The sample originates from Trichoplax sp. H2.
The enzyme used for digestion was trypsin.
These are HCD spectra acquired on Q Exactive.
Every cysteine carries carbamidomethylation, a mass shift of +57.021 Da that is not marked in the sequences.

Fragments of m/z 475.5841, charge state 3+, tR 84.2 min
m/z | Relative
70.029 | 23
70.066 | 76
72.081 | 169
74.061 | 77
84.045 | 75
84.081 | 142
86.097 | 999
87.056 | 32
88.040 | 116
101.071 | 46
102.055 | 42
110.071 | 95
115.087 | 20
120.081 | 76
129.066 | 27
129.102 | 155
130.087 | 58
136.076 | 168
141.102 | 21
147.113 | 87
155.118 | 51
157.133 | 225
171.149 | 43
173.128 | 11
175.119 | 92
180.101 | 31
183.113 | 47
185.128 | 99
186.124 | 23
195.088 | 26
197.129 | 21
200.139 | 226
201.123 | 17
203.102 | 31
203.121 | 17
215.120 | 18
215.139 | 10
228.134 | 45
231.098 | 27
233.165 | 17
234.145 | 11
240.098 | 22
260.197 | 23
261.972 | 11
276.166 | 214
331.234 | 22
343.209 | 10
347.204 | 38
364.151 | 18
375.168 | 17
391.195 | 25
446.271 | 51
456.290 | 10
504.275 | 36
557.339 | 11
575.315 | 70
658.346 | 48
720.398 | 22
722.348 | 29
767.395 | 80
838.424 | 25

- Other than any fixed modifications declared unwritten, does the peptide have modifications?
  No modification to report.

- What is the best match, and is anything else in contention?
  KASEELTGYVATR, 0.99

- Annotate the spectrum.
  72.081 V immonium; 74.061 T immonium; 84.045 E-H2O immonium; 84.081 K-NH3 immonium; 86.097 L/I immonium; 102.055 E immonium; 136.076 Y immonium; 175.119 y1; 183.113 b2-NH3; 197.129 LT-H2O internal; 200.139 b2; 215.139 LT internal; 276.166 y2; 347.204 y3; 446.271 y4; 658.346 b6
Further peaks fit a co-eluting peptide: NLM[Oxidation]ALDTR (2+), giving 228.134 b2; 375.168 b3; 391.195 y3; 504.275 y4; 575.315 y5; 722.348 y6